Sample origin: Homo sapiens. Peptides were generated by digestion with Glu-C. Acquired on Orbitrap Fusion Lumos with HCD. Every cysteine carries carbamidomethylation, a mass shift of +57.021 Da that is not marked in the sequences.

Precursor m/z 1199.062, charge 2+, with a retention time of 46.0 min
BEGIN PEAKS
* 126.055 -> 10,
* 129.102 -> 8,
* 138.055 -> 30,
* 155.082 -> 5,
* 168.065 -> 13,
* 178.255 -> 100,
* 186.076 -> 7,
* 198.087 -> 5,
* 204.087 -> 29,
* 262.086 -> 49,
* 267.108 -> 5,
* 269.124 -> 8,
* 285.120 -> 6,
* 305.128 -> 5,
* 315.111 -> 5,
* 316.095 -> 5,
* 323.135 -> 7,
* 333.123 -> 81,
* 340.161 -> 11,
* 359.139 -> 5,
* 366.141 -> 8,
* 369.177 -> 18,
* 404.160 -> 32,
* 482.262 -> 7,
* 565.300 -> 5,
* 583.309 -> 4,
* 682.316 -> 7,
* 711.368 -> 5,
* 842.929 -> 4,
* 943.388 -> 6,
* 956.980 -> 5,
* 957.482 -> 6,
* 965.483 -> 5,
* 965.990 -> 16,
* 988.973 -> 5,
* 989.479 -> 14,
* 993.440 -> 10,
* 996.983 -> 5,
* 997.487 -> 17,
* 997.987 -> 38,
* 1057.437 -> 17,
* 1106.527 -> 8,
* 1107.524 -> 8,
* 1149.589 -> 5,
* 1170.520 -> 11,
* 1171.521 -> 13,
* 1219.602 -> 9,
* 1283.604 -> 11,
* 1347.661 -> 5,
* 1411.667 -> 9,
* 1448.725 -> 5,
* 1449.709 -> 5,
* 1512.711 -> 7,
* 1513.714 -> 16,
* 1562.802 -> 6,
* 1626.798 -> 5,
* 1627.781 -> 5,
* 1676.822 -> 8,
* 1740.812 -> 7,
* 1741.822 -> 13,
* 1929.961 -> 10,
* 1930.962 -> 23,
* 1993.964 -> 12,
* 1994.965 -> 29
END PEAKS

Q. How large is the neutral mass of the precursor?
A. A neutral mass of 2396.109 Da follows from (m/z − 1.00728) × 2.

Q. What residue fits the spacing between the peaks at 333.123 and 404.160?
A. The distance between the peaks is 71.037, which fits the residue mass of alanine (A), 71.037.

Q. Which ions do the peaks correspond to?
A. y5 (682.316) | y7 (943.388) | y8 (1057.437) | y9 (1170.520) | y10 (1283.604) | y11 (1411.667) | y12 (1512.711) | y14 (1740.812) | y17 (1993.964) | y17^2+ (997.487) | b2 (262.086) | b3 (333.123) | b4 (404.160) | y8-CH4SO (993.440) | y9-CH4SO (1106.527) | y10-CH4SO (1219.602) | y11-CH4SO (1347.661) | y14-CH4SO (1676.822) | y17-CH4SO (1929.961) | y17-CH4SO^2+ (965.483) | y17-NH3^2+ (988.973) | b2-CH4SO (198.087) | b3-CH4SO (269.124) | b3-H2O (315.111) | b3-NH3 (316.095) | b4-CH4SO (340.161) | a3 (305.128) | internal PGVD (369.177) | internal PGVDL (482.262) | internal PGVDLT (583.309) | y17^2+ isotope (997.987) | y9-CH4SO isotope (1107.524) | y9 isotope (1171.521) | y14 isotope (1741.822)

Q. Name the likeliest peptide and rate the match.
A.
#1 M(ox)NAAPGVDLTQLLNNM(ox)RSQYE (99%)

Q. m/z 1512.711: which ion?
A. The signal at m/z 1512.711 is annotated y12: the last 12 residues (TQLLNNMRSQYE), charge 1+.

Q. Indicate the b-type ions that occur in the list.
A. b2, b3 and b4.

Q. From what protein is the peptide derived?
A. Keratin, type I cytoskeletal 10 (KRT10, P13645), residues 306 to 326.

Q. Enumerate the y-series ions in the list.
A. y5, y7, y8, y9, y10, y11, y12, y14 and y17.